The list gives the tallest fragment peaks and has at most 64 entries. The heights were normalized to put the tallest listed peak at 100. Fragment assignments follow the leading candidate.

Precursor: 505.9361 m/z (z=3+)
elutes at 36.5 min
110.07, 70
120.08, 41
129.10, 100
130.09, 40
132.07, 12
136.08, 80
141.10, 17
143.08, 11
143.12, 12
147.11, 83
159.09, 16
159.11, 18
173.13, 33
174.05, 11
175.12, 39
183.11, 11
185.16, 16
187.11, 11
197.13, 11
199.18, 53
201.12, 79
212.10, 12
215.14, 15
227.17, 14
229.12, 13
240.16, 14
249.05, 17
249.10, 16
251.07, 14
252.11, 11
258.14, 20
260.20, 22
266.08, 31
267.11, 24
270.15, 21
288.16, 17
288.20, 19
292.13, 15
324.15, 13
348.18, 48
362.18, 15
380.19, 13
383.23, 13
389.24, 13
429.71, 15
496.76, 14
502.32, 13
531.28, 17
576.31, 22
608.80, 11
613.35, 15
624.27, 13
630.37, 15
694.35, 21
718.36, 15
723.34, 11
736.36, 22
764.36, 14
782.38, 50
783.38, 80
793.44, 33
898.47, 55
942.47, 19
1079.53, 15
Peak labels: 110.07 = immonium H, 129.10 = y1-H2O, 130.09 = y1-NH3, 136.08 = immonium Y, 147.11 = y1, 252.11 = b2, 258.14 = y2-H2O, 389.24 = y3, 502.32 = y4, 613.35 = y5-NH3, 624.27 = b5, 723.34 = b6, 793.44 = y6
Candidates:
  HNKDEVYQILEK (very strong)
Mods: none
Molecular formula: C67H106N18O22
Calculated mass: 1514.7729 Da
Error: +8.9 ppm
Organism: Homo sapiens
Neutral mass: 1514.786 Da
Termini: one end was not made by the enzyme
Residues whose order the peaks leave open: H1-N2, K3-E5, Y7-Q8, L10-E11

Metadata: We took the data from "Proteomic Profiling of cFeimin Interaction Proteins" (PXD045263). Derived from Homo sapiens. Adenoviral overexpression of Flag-cFeimin in HSkMC, 48 h differentiation, anti-DYKDDDK agarose pull-down, Coomassie SDS-PAGE, gel regions 50-75 kDa and 75-150 kDa excised for in-gel digestion and LC-MS/MS on Orbitrap Fusion. Experimental condition: strain: HSkMC; material: skeletal muscle cells; genotype: overexpression of Flag-tagged cFeimin; treatment: adenoviral infection; bait Flag-cFeimin; time: 48 h differentiation; extract: anti-Flag (DYKDDDK) agarose pull-down; fraction: gel region 75-150 kDa. Protein cleavage by trypsin. Instrument used: Orbitrap Fusion. Fragmentation used: HCD.